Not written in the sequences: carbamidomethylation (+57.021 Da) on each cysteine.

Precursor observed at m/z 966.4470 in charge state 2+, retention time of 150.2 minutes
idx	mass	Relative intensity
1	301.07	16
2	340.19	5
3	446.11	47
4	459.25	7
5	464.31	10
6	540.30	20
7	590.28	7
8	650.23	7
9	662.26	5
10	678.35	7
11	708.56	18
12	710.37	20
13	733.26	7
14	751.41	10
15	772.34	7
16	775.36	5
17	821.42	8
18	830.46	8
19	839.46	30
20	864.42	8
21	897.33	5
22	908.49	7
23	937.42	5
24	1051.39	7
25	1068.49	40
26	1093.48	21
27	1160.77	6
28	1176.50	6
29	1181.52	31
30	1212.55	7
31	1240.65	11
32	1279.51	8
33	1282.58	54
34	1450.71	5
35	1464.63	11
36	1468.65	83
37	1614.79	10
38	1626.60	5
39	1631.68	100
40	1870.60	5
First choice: HYYWTLNDEGIAYMR
Conf.: 99%
Runners-up: nothing close
Mods: none
Calculated mass: 1930.8672 Da
Mass error: +6.3 ppm
Intensity explained: 81%
Bond coverage: 10 of 14
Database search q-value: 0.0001
Residues the ladder does not order: H1-Y2, N7-D8, A12-Y13, M14-R15
Peak labels: [(1631.68, "y13"), (1468.65, "y12"), (1282.58, "y11"), (446.11, "b3-H2O"), (1068.49, "y9"), (1181.52, "y10"), (839.46, "y7"), (1093.48, "b8"), (540.30, "y4"), (710.37, "y6"), (301.07, "b2"), (1614.79, "y13-NH3"), (464.31, "b3"), (751.41, "b5"), (1279.51, "b10"), (864.42, "b6"), (821.42, "y7-H2O"), (650.23, "b4"), (733.26, "b5-H2O"), (1051.39, "y9-NH3"), (1450.71, "y12-H2O"), (937.42, "y8-NH3"), (1626.60, "b13")]

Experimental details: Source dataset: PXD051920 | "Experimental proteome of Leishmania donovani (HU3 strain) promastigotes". Organism(s): Leishmania donovani. Sample conditions: strain: HU3; material: promastigote cells; time: mid-logarithmic growth phase; medium: RPMI with 10% fetal bovine serum and hemin. Proteolysis was carried out with trypsin. Acquired on LTQ Orbitrap Velos. Fragment tolerance: 0.5 m/z.